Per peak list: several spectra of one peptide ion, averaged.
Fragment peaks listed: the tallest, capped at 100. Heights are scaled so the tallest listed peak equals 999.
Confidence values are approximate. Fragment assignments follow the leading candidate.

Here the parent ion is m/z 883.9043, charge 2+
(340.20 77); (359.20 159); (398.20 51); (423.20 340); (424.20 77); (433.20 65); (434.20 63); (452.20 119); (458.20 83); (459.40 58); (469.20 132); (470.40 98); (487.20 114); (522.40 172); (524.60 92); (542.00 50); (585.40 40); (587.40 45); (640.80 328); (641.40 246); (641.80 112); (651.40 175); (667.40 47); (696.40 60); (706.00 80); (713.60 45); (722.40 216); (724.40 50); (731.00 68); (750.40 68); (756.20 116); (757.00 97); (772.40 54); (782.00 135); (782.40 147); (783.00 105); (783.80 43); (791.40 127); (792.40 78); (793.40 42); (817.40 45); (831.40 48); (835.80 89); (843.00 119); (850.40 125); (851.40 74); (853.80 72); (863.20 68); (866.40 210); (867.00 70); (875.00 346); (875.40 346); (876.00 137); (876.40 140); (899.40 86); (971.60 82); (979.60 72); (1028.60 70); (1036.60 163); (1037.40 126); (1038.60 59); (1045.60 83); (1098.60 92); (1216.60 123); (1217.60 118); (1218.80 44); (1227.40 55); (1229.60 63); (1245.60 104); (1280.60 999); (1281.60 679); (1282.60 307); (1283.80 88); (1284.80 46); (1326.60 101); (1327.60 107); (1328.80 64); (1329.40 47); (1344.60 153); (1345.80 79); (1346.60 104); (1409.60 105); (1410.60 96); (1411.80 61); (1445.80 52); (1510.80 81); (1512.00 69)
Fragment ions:
mz,ion
423.20,y3 +TM(+15.99)R
522.40,y4 +V
651.40,y5 +E
722.40,y6 +A
850.40,y7 +Q
979.60,y8 +E
1036.60,y9 +G
1280.60,y11 +PF
640.80,y11^2
1409.60,y12 +E
1510.80,y13 +T
791.40,y14^2 +A
487.20,b5
1045.60,b10
1245.60,b12 +AE
1344.60,b13 +V
1445.80,b14 +T
782.40,y14-H2O^2
340.20,b4-H2O
469.20,b5-H2O
899.40,b9-H2O
1028.60,b10-NH3
1098.60,b11-H2O
1326.60,b13-H2O
1327.60,b13-NH3
875.00,p-H2O^2
424.20,y3 isotope
851.40,y7 isotope
1037.40,y9 isotope
1281.60,y11 isotope
1410.60,y12 isotope
1512.00,y13 isotope
What it could be:
1) NAATEPFGEQAEVTM(+15.99)R, probability 99%
Mods: oxidation on M15 | Intensity explained: 53% | Order not shown by the fragments: N1-A2, P6-F7, M15-R16

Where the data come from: Sample source (organism): Danio rerio. Fragmented by CID. Fragment masses are of low resolution, good to about 0.5 m/z.